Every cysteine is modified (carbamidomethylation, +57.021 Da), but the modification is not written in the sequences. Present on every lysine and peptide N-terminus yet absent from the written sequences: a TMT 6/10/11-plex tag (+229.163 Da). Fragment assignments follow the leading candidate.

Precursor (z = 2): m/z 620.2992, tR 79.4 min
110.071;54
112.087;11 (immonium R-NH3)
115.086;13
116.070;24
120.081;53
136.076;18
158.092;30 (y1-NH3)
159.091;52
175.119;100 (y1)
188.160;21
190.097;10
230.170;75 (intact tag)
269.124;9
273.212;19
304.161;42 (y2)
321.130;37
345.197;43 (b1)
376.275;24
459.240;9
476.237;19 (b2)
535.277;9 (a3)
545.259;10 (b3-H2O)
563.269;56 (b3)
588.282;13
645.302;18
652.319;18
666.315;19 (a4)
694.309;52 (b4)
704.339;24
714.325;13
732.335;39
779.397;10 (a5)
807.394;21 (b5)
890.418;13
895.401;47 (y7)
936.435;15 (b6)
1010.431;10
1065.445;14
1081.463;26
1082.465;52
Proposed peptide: DMSMLEER
ID confidence: high, 99%
PTMs: only the fixed ones
Elemental formula: C47[13C]4H87N12[15N]O18S2
Theoretical neutral mass: 1238.5838 Da
Mass error: +0.0 ppm
Intensity explained: 49%
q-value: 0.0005
Taxon: Homo sapiens
Neutral mass: 1238.584 Da
Order not shown by the fragments: none

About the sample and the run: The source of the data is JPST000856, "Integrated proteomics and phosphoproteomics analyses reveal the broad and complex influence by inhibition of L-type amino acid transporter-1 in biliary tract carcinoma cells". Material from Homo sapiens was analysed. The sample: strain: KKU-213; material: biliary tract cancer cells; extract: whole proteome. Digest: trypsin. Acquired on Q Exactive.